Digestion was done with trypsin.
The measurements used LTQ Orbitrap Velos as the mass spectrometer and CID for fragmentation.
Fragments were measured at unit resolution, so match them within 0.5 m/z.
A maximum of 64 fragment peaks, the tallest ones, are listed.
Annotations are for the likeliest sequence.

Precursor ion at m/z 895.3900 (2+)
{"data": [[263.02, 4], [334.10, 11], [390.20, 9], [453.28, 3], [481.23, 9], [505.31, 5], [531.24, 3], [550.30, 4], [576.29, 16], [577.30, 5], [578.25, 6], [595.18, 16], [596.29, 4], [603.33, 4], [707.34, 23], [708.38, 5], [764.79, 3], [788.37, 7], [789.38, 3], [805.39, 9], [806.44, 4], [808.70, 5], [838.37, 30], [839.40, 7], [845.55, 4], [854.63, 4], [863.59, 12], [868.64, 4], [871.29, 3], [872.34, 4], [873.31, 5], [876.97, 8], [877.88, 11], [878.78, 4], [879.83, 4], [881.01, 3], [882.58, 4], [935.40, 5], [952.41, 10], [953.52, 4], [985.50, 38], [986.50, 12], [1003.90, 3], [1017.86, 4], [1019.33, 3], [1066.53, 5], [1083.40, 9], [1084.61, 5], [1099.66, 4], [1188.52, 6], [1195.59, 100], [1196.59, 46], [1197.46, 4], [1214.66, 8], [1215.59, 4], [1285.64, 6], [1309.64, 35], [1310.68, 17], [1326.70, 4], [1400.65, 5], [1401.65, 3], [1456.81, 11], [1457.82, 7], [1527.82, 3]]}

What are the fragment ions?
390.20 y4+ | 505.31 y5+ | 576.29 y6+ | 707.34 y7+ | 838.37 y8+ | 985.50 y9+ | 1195.59 y11+ | 1309.64 y12+ | 1456.81 y13+ | 1527.82 y14+ | 263.02 b2+ | 334.10 b3+ | 481.23 b4+ | 595.18 b5+ | 805.39 b7+ | 952.41 b8+ | 1083.40 b9+ | 1214.66 b10+ | 1285.64 b11+ | 1400.65 b12+ | 578.25 b5-NH3+ | 788.37 b7-NH3+ | 935.40 b8-NH3+ | 1066.53 b9-NH3+ | 453.28 a4+ | 596.29 b5+ iso1 | 708.38 y7+ iso1 | 789.38 b7-NH3+ iso1 | 806.44 b7+ iso1 | 839.40 y8+ iso1 | 953.52 b8+ iso1 | 986.50 y9+ iso1 | 1196.59 y11+ iso1 | 1215.59 b10+ iso1 | 1310.68 y12+ iso1 | 1401.65 b12+ iso1 | 1457.82 y13+ iso1

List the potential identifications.
M[+15.9949]DAFNPIFMMADSGAR
Estimated probability: 99%

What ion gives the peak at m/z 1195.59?
It is y11+ at m/z 1195.59: the last 11 residues (PIFMMADSGAR), charge 1+.